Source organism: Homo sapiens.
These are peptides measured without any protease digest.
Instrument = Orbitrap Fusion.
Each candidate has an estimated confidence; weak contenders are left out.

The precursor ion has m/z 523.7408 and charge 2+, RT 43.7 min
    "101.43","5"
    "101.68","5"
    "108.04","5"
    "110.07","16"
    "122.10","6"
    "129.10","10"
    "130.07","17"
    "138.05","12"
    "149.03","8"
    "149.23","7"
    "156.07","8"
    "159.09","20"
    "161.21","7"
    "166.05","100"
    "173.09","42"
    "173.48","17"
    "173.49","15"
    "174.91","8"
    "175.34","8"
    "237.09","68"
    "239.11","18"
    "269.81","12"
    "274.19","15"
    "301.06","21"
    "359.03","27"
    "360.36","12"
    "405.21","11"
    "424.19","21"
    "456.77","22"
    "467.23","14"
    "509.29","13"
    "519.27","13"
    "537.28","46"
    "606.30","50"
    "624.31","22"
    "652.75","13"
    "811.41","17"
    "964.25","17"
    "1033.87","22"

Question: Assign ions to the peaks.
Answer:
166.05 y1 +M[+15.9949]
237.09 y2 +A
239.11 b2 +HT
424.19 b4 +AN
537.28 b5 +I
624.31 b6 +S
173.09 y2-CH4SO
519.27 b5-H2O
606.30 b6-H2O
509.29 a5
110.07 immonium H
159.09 immonium W

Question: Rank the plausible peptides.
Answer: HTANISWAM[+15.9949], probability 99%

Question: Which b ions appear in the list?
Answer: b2, b4, b5 and b6.

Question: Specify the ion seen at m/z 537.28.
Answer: mz=537.28; ion=b5; description=the first 5 residues (HTANI), charge 1+

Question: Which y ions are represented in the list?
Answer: y1 and y2.

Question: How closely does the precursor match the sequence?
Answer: We calculate m/z 523.7398, so the error is +1.8 ppm.